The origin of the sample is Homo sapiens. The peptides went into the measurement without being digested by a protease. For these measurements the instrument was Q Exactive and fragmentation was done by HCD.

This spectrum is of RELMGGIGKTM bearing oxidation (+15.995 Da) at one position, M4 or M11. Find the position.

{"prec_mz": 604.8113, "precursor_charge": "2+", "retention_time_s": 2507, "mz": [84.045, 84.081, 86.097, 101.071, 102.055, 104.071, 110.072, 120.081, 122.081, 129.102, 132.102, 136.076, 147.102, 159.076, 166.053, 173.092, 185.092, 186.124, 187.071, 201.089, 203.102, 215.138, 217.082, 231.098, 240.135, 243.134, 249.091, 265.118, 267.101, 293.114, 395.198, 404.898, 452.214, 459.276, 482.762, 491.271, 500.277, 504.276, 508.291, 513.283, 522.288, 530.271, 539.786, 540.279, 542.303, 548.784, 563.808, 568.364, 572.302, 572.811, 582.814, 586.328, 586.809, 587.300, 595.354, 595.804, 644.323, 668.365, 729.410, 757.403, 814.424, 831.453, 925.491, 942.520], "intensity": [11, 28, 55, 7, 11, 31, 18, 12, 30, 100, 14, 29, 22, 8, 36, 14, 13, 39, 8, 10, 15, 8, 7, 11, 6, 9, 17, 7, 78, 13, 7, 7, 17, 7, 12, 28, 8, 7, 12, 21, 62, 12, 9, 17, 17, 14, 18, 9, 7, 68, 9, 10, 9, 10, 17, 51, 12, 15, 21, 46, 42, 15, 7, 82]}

Checked against y2 at 267.101, b10++ at 522.288 and b9 at 942.520: M11 fits, no fit for M4. It is on M11, making the peptide RELMGGIGKTM(ox).

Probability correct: 0.99
Ion assignments: 84.05 [immonium E-H2O]; 84.08 [immonium K-NH3]; 86.10 [immonium L/I]; 102.06 [immonium E]; 166.05 [y1]; 186.12 [GK internal]; 203.10 [y2-CH4SO]; 215.14 [EL-CO internal]; 243.13 [EL internal]; 249.09 [y2-H2O]; 267.10 [y2]; 395.20 [y3]; 452.21 [y4]; 513.28 [b10-H2O++]; 522.29 [b10++]; 530.27 [b4]; 572.81 [precursor-CH4SO++]; 587.30 [b5]; 595.80 [precursor-H2O++]; 644.32 [b6]; 729.41 [a7]; 757.40 [b7]; 814.42 [b8]; 925.49 [b9-NH3]; 942.52 [b9]